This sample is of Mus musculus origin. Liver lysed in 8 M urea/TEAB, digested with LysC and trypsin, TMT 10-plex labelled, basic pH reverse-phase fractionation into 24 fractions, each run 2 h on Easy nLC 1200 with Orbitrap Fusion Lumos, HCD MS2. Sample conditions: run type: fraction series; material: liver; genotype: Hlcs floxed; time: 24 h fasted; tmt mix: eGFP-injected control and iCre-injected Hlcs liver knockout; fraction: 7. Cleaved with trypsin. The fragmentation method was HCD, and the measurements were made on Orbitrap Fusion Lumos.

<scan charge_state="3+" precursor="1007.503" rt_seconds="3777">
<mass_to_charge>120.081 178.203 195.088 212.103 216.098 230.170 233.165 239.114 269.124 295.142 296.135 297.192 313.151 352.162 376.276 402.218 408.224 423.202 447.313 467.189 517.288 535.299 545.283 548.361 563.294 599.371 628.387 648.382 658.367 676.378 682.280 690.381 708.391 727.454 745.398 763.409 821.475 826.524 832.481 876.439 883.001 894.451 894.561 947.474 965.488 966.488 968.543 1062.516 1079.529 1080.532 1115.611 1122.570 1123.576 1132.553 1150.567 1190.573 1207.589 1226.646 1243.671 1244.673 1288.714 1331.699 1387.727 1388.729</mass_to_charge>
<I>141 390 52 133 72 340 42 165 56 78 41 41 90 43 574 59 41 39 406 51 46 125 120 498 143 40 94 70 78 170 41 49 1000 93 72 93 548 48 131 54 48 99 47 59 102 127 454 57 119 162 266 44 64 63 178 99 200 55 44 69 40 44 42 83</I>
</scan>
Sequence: HTGPGILSMANAGPNTNGSQFFIC[Carbamidomethyl]TAK[TMT6plex]
Conf.: 99%
Cleavages seen: 19 of 26
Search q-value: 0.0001
Source protein: Peptidyl-prolyl cis-trans isomerase A (Ppia, P17742)
Species: Mus musculus
Neutral mass: 3019.487 Da
Fragment ions:
  120.081 F immonium
  212.103 PN internal
  216.098 NT internal
  230.170 cleaved tag
  239.114 b2
  269.124 GPN internal
  295.142 FF internal
  296.135 b3
  313.151 PNT internal
  376.276 y1
  423.202 QFF internal
  447.313 y2
  535.299 a6
  545.283 b6-H2O
  548.361 y3
  563.294 b6
  648.382 a7
  658.367 b7-H2O
  676.378 b7
  690.381 y4-H2O
  708.391 y4
  745.398 b8-H2O
  763.409 b8
  821.475 y5
  876.439 b9-H2O
  894.451 b9
  947.474 b10-H2O
  965.488 b10
  968.543 y6
  1079.529 b11
  1115.611 y7
  1122.570 a12
  1132.553 b12-H2O
  1150.567 b12
  1207.589 b13
  1226.646 y8-NH3
  1243.671 y8
  1387.727 y10